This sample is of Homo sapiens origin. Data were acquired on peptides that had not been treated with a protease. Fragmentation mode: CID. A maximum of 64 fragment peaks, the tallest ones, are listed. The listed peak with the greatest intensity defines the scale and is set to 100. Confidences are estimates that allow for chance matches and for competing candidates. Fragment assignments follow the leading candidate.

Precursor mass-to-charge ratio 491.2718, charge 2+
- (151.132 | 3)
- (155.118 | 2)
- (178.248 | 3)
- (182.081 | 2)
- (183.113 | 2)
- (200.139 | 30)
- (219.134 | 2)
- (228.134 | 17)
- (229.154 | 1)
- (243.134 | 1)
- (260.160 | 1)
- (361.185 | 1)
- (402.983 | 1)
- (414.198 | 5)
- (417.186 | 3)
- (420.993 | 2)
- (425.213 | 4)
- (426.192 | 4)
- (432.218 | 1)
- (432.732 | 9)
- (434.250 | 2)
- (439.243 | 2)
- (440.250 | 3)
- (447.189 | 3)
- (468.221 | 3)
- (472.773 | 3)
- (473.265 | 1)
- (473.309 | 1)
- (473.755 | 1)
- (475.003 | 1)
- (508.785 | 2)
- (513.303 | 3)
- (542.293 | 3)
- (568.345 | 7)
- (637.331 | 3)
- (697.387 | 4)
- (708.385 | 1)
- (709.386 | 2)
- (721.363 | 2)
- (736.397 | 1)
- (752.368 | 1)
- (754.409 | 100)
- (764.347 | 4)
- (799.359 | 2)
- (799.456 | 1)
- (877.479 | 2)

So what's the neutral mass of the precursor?
A neutral mass of 980.529 Da follows from (m/z − 1.00728) × 2.

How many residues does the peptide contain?
The peptide has 9 residues.

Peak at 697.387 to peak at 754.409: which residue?
Observed difference: 57.022. Matching residue: glycine (G). Residue mass: 57.021.

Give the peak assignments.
{"440.25": "y4+", "568.35": "y5+ +K", "697.39": "y6+ +E", "754.41": "y7+ +G", "434.25": "y8++ +I", "228.13": "b2+ +NI", "414.20": "b4+ +GE", "542.29": "b5+ +K", "736.40": "b7+ +PP", "432.73": "b8++ +Q", "200.14": "a2+"}

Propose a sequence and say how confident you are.
NIGEKPPQV
Probability: 0.99